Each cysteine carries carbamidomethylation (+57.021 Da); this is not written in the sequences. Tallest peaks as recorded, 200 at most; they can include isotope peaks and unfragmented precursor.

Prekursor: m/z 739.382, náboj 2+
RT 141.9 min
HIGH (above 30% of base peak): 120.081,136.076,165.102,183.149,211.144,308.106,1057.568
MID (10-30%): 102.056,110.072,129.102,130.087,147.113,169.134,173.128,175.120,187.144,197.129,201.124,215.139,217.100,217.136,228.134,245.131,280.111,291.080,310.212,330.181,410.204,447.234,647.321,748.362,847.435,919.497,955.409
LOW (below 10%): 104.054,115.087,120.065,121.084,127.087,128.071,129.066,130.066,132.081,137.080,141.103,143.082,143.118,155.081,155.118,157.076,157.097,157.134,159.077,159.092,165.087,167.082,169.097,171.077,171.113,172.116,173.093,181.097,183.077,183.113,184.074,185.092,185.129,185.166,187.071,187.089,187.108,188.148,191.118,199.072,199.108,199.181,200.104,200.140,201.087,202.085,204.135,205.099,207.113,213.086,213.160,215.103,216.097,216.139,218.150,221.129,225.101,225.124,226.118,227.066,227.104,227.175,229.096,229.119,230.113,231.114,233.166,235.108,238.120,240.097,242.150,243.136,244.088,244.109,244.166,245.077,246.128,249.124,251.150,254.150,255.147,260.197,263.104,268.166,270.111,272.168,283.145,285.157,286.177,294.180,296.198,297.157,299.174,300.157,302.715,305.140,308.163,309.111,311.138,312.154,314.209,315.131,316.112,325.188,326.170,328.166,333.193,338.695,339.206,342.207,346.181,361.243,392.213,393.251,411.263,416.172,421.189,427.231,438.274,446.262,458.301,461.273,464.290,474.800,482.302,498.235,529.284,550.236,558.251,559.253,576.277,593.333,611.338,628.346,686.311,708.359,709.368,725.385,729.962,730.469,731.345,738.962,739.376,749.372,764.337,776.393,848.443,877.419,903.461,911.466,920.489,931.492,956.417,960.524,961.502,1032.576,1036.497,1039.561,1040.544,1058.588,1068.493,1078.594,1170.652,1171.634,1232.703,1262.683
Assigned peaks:
- 120.081: imm F
- 308.106: b2
- 1057.568: y9
- 147.113: y1
- 129.102: y1-H2O
- 748.362: y6
- 847.435: y7
- 280.111: a2
- 130.087: y1-NH3
- 447.234: y3
- 102.056: imm E
- 647.321: y5
- 310.212: internal PIV
- 576.277: y4
- 159.092: imm W
- 611.338: internal PIVTAE
- 1170.652: y10
- 960.524: y8
- 739.376: precursor^2
- 121.084: imm F+i
- 333.193: y2
- 529.284: y9^2
- 421.189: b3
- 309.111: b2+i
- 1040.544: y9-NH3
- 315.131: internal AEN
- 411.263: internal PIVT
- 296.198: internal IVT-H2O
- 731.345: y6-NH3
- 749.372: y6+i
- 314.209: internal IVT
- 1039.561: y9-H2O
- 848.443: y7+i
Best match: FCLPIVTAENWK
Assignment confidence: confident
Calculated monoisotopic mass: 1476.7435 Da; Explained intensity: 31%; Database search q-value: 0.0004; Protein: Ubiquitin-conjugating enzyme E2 ubc-18 (ubc-18, Q21633); Protein's organism: Caenorhabditis elegans; Observed mass: 1476.749 Da

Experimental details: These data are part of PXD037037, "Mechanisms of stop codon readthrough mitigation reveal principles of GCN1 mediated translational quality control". The study covers Caenorhabditis elegans and Homo sapiens. Protease for the digest: trypsin. Spectra were acquired by HCD fragmentation; the instrument was Q Exactive HF.